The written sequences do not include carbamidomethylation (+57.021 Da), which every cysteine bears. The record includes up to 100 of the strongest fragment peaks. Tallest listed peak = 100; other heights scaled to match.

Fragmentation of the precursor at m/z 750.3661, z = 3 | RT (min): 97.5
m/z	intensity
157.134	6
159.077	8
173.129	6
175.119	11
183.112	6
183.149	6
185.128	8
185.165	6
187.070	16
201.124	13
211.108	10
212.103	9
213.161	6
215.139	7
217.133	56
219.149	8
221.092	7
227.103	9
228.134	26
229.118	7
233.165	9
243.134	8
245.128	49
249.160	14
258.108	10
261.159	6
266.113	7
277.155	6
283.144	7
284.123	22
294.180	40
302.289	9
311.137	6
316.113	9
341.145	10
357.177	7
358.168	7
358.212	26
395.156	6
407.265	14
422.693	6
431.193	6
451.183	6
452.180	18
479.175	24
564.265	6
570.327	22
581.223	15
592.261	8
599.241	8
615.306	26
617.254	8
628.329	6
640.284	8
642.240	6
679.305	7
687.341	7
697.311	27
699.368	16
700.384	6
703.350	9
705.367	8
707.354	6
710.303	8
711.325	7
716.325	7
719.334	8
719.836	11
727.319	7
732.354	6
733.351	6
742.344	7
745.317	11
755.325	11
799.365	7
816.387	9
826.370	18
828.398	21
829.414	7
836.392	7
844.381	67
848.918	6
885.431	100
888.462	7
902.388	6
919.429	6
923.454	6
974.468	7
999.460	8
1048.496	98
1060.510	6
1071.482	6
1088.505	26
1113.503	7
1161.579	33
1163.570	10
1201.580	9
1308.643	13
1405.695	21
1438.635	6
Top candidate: VQEGPEGFPFLYGEEYIFK [confident, 99%]
Calculated mass: 2248.0728 Da
Precursor error: +1.6 ppm
Bonds covered: 14 of 18
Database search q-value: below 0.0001
Protein match: Uncharacterized protein (Esi_0949_0001, D7G946)
Measured neutral mass: 2248.076 Da
Fragment annotation: 159.077 internal EG-CO, 187.070 internal EG, 211.108 b2-NH3, 217.133 internal FP-CO, 221.092 internal YG, 227.103 internal PE, 228.134 b2, 233.165 internal FL-CO, 245.128 internal FP, 258.108 internal QE, 261.159 internal FL, 266.113 internal EGP-H2O, 277.155 y2-NH3, 284.123 internal EGP, 294.180 y2, 316.113 internal GEE, 341.145 internal GPEG, 357.177 b3, 358.212 internal PFL, 407.265 y3, 431.193 internal PEGF, 479.175 internal YGEE, 570.327 y4, 640.284 b6, 679.305 b7-H2O, 697.311 b7, 699.368 y5, 703.350 y11²⁺, 816.387 a8, 826.370 b8-H2O, 828.398 y6, 844.381 b8, 885.431 y7, 1048.496 y8, 1060.510 a10, 1071.482 b10-NH3, 1088.505 b10, 1161.579 y9, 1201.580 b11, 1308.643 y10, 1405.695 y11

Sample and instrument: organism=Ectocarpus siliculosus. The sample: strain: Ec32; material: histones from isolated nuclei; extract: acid-extracted histones, SDS-PAGE gel band, protease digest. Peptides were produced with trypsin as the protease. Run on Q Exactive HF-X, fragmented with HCD.